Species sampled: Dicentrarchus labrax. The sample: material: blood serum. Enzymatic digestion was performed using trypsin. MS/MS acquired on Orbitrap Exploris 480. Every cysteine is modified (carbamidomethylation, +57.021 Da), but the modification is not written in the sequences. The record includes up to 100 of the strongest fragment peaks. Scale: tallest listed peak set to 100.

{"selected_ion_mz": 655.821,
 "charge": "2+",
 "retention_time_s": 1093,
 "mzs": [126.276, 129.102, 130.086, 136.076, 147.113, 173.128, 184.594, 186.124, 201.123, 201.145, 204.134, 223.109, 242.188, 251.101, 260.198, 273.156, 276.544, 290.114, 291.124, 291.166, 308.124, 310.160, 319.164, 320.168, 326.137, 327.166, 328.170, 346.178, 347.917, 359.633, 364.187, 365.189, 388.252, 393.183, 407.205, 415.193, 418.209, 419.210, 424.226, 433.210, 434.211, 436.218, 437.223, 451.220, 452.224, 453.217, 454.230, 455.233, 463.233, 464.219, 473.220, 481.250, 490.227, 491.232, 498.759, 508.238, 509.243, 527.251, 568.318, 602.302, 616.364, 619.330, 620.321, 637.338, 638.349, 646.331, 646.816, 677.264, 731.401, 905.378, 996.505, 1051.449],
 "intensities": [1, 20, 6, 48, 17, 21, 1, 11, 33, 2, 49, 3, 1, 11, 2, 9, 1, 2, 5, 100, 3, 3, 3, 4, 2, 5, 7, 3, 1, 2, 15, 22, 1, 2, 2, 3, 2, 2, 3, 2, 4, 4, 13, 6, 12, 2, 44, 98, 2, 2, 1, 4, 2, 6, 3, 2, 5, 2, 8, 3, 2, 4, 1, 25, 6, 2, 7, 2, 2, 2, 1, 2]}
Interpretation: EGQHQDVEQLK (90%)
Modified residues: none
Share of listed intensity explained: 10%
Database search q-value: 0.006
Observed mass: 1309.627 Da
Stretches of unproven order: E1-Q3, H4-Q5, V7-E8
Explained peaks:
147.113 → y1
260.198 → y2
388.252 → y3
616.364 → y5
731.401 → y6
996.505 → y8
498.759 → y8^2
1051.449 → b9
129.102 → y1-18
130.086 → y1-17
242.188 → y2-18
677.264 → b6-18
905.378 → b8-18
646.816 → precursor-18^2